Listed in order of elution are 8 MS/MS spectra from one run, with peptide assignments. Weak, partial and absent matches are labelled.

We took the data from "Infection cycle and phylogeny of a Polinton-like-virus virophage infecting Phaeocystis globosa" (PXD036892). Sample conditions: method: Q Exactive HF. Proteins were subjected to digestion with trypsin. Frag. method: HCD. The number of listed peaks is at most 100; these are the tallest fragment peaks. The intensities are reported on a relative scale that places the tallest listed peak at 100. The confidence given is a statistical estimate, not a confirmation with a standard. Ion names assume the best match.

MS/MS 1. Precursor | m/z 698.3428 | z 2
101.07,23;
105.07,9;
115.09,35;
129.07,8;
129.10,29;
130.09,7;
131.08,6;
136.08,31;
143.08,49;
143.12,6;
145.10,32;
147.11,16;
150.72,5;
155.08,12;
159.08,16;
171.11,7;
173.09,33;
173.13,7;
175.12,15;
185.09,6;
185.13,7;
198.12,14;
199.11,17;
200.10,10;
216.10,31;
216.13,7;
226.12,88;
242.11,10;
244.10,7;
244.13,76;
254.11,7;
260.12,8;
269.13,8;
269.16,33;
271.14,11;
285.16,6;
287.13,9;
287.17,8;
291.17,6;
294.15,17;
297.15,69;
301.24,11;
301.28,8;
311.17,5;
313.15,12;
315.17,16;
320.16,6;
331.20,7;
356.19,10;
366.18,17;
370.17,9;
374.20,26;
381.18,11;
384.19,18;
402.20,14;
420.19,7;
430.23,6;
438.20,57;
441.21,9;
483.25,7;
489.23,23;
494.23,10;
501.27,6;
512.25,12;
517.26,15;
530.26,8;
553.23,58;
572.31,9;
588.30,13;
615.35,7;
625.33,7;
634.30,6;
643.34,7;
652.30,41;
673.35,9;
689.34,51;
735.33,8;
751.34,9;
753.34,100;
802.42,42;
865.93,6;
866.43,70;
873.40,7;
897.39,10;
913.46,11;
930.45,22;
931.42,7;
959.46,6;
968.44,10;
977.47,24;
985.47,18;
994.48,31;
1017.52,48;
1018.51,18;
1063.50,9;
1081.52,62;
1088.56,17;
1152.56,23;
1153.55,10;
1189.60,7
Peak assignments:
ion	m/z
Q immonium	101.07
a2	115.09
y1-H2O	129.10
y1-NH3	130.09
AS-CO internal	131.08
b2	143.08
AT-CO internal	145.10
y1	147.11
AT-H2O internal	155.08
AS internal	159.08
AT internal	173.09
SQ internal	216.10
a3	216.13
b3-H2O	226.12
TAS-H2O internal	242.11
b3	244.13
TAS internal	260.12
ASQ internal	287.13
a4	287.17
y2	294.15
b4-H2O	297.15
b4	315.17
a5	374.20
y3	381.18
b5-H2O	384.19
b5	402.20
y4-H2O	420.19
SQLT internal	430.23
y4	438.20
y9-NH3^2	489.23
b6-H2O	512.25
b6	530.26
y5	553.23
y6-CH4SO	588.30
a7	615.35
b7-H2O	625.33
b7	643.34
y6	652.30
precursor-H2O^2	689.34
y7-H2O	735.33
y7	753.34
y8-CH4SO	802.42
y8	866.43
y9-NH3	977.47
y9	994.48
y10-CH4SO	1017.52
y10-H2O	1063.50
y10	1081.52
y11-CH4SO	1088.56
y11	1152.56
y12-CH4SO	1189.60
First choice: AATASQLTVDGSM[Oxidation]K - almost certain

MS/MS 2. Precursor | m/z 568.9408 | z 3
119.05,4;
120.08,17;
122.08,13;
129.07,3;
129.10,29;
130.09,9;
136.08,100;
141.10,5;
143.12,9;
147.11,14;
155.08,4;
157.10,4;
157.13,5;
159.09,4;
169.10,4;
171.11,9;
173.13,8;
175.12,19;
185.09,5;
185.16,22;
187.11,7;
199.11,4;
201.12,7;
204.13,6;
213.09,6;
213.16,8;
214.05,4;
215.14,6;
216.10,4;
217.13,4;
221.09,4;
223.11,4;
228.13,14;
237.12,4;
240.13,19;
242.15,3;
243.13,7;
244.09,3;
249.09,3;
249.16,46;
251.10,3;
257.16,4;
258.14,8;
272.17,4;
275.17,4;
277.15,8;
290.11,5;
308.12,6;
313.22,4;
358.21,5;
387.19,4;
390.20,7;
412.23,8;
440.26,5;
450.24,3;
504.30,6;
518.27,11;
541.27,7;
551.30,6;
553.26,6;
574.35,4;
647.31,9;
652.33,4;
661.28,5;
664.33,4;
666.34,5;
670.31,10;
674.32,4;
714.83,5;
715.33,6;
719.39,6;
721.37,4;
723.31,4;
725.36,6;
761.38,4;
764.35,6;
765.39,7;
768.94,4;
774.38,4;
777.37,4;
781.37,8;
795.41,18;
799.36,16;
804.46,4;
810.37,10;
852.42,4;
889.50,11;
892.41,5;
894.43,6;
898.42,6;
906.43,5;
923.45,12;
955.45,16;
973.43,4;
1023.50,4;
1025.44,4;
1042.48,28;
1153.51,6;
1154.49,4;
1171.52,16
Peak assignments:
ion	m/z
y1-H2O	129.10
y1-NH3	130.09
Y immonium	136.08
y1	147.11
a2	249.16
y2-H2O	257.16
y2-NH3	258.14
y2	275.17
b2	277.15
YGS-H2O internal	290.11
YGS internal	308.12
GSIE internal	387.19
y3	412.23
y4	541.27
y5	670.31
y13^2	714.83
y13^2 M+1	715.33
y6	799.36
y7	898.42
y8	955.45
y9-NH3	1025.44
y9	1042.48
y10-H2O	1153.51
y10-NH3	1154.49
y10	1171.52
First choice: LYGSIESGVQ[Deamidated]EEHQK - almost certain

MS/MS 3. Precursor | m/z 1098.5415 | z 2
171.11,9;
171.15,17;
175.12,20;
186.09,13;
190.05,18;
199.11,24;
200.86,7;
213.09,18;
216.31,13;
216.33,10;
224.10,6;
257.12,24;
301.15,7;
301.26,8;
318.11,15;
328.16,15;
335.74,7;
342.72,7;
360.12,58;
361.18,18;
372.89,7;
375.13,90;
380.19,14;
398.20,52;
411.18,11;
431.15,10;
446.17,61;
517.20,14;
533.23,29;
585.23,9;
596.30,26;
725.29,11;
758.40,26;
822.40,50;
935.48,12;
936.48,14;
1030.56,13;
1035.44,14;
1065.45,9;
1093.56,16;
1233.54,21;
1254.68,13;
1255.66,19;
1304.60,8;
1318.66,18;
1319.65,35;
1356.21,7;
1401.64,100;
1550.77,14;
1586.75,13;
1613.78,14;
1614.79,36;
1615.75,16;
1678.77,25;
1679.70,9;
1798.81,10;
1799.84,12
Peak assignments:
ion	m/z
a2	171.15
y1	175.12
DGK internal	301.15
y3	361.18
PDGK internal	398.20
PTPD internal	411.18
y5	533.23
PTPDGK internal	596.30
y11	1065.45
y13	1233.54
y14	1304.60
y15	1401.64
y17	1586.75
y19	1798.81
First choice: VVPTPDGKPAPAFGAAADGDADR via the M+1 peak - highly likely

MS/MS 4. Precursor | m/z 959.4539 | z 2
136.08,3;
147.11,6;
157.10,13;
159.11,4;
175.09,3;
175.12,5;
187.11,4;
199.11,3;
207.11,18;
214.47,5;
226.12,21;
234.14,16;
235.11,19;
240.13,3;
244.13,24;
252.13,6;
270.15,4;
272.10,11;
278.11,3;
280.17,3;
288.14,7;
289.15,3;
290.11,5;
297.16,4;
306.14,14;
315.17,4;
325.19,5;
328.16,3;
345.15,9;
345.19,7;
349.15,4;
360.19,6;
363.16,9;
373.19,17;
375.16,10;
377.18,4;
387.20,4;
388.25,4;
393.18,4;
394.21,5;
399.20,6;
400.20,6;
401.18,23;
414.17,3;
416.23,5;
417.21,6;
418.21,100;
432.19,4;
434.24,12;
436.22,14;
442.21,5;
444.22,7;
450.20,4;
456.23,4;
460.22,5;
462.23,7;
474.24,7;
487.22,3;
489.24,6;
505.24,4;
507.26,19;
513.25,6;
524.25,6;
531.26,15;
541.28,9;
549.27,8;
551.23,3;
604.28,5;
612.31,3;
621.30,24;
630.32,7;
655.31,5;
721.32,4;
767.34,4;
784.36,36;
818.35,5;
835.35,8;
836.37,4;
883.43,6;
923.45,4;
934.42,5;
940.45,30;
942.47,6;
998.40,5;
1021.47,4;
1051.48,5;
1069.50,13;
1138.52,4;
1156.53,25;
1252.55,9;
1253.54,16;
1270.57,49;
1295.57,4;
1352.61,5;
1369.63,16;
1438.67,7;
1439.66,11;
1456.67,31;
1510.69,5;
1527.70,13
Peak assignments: nothing assigned
First choice: not identified

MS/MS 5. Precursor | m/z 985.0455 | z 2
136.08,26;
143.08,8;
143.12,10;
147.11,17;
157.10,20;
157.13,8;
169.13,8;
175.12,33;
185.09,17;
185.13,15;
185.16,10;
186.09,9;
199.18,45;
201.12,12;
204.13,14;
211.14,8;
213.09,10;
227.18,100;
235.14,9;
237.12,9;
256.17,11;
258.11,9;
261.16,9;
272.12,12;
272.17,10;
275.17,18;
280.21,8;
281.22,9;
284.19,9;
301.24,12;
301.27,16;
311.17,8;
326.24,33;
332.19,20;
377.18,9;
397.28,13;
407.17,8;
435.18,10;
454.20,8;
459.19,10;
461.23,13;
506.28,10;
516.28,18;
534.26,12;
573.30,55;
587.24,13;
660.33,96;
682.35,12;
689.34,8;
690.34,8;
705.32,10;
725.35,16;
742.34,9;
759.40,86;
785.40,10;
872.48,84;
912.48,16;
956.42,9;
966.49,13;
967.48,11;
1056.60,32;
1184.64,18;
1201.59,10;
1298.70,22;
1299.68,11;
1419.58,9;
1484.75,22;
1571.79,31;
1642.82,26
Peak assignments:
ion	m/z
y1	147.11
PS-CO internal	157.10
AI-CO internal	157.13
PS internal	185.09
AI internal	185.13
GAG internal	186.09
a2	199.18
y2	204.13
b2	227.18
y3	275.17
b3	326.24
y4	332.19
b4	397.28
y6	516.28
y7	573.30
y8	660.33
y9	759.40
y10	872.48
b9	912.48
b10-NH3	966.49
y12	1056.60
y14	1298.70
y16	1484.75
y17	1571.79
y18	1642.82
First choice: LLVASGENQAIIVSGPSGAGK via the M+1 peak - almost certain

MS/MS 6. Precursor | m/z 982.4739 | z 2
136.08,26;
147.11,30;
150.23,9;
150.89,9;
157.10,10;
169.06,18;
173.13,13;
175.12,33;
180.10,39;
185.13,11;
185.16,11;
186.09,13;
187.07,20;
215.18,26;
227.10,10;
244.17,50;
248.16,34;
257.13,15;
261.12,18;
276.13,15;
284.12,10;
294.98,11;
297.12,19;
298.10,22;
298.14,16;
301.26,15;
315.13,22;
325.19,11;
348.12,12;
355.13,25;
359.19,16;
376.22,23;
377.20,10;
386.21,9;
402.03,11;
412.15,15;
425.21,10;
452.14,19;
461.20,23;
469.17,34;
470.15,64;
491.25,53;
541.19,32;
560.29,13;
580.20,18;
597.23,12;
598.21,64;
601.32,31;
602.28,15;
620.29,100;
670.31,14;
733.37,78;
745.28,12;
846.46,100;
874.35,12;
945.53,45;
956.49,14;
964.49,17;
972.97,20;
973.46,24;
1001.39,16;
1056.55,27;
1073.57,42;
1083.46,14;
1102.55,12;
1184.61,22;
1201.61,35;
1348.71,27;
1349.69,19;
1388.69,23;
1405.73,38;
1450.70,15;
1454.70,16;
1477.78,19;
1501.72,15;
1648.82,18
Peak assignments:
ion	m/z
y1	147.11
b2-NH3	169.06
b2	186.09
GE internal	187.07
y2	248.16
QQ internal	257.13
FQ internal	276.13
b3-H2O	297.12
b3-NH3	298.10
b3	315.13
b4-NH3	355.13
y3-NH3	359.19
y3	376.22
b5-H2O	469.17
b5-NH3	470.15
y4	491.25
b6-NH3	541.19
b7-H2O	597.23
b7-NH3	598.21
y10^2	601.32
y5-H2O	602.28
y5	620.29
y6	733.37
b8-NH3	745.28
y7	846.46
y8	945.53
precursor-H2O^2	972.97
precursor-NH3^2	973.46
b10-NH3	1001.39
y9-NH3	1056.55
y9	1073.57
y10-NH3	1184.61
y11	1348.71
y12-NH3	1388.69
y12	1405.73
b14-H2O	1454.70
y15	1648.82
First choice: QGEGDAGFQQVLIEDQTK via the M+1 peak - almost certain

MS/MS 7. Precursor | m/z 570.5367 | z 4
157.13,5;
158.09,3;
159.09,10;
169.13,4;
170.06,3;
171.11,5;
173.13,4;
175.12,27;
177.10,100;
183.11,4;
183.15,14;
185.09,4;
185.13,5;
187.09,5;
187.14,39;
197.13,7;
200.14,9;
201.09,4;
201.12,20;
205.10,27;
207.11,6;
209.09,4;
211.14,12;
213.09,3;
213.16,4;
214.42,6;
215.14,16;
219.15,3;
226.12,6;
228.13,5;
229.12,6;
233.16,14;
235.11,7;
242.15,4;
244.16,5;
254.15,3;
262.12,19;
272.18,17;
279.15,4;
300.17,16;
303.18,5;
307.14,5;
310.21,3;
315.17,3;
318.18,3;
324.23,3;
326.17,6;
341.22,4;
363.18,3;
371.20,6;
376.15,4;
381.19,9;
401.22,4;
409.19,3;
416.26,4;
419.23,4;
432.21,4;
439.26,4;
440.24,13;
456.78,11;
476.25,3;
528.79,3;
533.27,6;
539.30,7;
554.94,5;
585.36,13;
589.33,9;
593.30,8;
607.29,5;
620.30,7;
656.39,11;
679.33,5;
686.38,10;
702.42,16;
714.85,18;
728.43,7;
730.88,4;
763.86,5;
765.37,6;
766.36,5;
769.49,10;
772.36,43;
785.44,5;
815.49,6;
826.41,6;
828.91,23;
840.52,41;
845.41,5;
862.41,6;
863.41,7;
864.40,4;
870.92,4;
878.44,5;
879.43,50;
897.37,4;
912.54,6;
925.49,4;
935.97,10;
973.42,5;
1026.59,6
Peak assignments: nothing assigned
First choice: no confident match

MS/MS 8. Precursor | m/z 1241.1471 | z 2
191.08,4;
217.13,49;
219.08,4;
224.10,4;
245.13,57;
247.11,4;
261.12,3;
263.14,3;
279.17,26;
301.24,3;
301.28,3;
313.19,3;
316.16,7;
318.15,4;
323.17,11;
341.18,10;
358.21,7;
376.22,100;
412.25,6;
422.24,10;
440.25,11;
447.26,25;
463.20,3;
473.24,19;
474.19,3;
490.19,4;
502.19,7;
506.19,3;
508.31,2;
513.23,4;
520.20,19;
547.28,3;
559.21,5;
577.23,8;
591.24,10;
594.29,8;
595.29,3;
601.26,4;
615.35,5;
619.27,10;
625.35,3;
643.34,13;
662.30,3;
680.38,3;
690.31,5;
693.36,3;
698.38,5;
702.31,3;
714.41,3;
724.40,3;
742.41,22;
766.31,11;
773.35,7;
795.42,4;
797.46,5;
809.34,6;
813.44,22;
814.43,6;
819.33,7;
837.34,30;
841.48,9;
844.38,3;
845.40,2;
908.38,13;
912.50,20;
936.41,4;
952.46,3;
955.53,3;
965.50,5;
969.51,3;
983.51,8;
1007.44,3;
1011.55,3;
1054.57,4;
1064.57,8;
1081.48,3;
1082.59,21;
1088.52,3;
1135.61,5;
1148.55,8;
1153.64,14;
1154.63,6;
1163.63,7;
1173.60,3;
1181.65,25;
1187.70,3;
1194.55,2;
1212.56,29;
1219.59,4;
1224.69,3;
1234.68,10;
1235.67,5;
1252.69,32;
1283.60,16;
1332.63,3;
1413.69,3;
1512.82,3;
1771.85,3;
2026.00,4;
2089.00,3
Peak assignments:
ion	m/z
y2-H2O	245.13
y2	263.14
a4	313.19
b4-H2O	323.17
b4	341.18
a5	412.25
b5-H2O	422.24
b5	440.25
b8	797.46
b9	912.50
b10	969.51
b11-H2O	1064.57
b11	1082.59
First choice: VPGSVPFLDGLILPYTGEVMMPF via the M+2 peak - more likely than not